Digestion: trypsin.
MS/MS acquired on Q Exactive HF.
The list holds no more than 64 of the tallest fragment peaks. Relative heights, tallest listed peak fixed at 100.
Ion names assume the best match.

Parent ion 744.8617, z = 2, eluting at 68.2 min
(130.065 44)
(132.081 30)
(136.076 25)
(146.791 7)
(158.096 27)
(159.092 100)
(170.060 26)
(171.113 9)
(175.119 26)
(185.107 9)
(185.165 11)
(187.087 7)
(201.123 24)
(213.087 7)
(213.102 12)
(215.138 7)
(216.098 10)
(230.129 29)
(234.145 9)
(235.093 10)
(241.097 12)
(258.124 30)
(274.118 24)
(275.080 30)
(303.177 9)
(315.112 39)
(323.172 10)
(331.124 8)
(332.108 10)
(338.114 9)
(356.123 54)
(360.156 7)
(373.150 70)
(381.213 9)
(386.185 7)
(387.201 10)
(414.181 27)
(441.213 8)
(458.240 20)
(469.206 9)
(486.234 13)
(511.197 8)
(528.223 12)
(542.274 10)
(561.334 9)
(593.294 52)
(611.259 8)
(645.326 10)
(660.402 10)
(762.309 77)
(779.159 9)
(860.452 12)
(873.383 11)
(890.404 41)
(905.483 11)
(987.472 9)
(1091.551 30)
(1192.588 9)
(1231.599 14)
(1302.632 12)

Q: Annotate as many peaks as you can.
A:
- imm W, 159.092
- y7, 762.309
- b3, 373.150
- y8, 890.404
- internal PGC(+57.02), 315.112
- b2, 258.124
- a2, 230.129
- internal PGC(+57.02)V, 414.181
- a4, 458.240
- y11, 1231.599
- b4, 486.234
- y12, 1302.632
- internal PGC(+57.02)VN, 528.223
- y8-NH3, 873.383
- y2, 235.093
- y3-NH3, 332.108
- y3-H2O, 331.124

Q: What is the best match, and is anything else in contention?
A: WADIIKPGC(+57.02)VNTD (0.99)

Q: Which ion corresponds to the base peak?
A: What appears at m/z 159.092 is imm W, namely the immonium ion of tryptophan.

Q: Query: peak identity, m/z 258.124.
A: Ion: b2. m/z: 258.124. Corresponds to the first 2 residues (WA), charge 1+.

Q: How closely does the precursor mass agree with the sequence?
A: The error is +0.7 ppm, given a calculated m/z of 744.8612.